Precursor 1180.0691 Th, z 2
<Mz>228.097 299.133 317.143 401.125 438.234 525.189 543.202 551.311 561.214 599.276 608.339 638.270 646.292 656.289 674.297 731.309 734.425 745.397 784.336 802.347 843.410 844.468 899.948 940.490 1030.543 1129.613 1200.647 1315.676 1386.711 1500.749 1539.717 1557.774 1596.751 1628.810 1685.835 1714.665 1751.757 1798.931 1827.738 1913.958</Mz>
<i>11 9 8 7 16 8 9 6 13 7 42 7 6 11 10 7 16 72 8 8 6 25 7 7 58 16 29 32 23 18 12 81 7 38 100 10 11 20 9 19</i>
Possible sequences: {"GSTAEDLGAGNADAVWVHGLGYAK": 0.99}
Intensity explained: 84%
Bonds covered: 17 of 23
Source protein: (thale cress) hypothetical protein (At3g52220, A0A384L4L6)
Order taken from the database: G1-A4, G21-K24
Fragment annotation:
- 228.097: b3-H2O
- 299.133: b4-H2O
- 317.143: b4
- 438.234: y4
- 543.202: b6-H2O
- 551.311: y5
- 561.214: b6
- 608.339: y6
- 656.289: b7-H2O
- 674.297: b7
- 745.397: y7
- 784.336: b9-H2O
- 802.347: b9
- 844.468: y8
- 1030.543: y9
- 1129.613: y10
- 1200.647: y11
- 1315.676: y12
- 1386.711: y13
- 1500.749: y14
- 1557.774: y15
- 1628.810: y16
- 1685.835: y17
- 1798.931: y18
- 1913.958: y19

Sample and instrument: Organism: Arabidopsis thaliana. The peptides result from digestion with trypsin.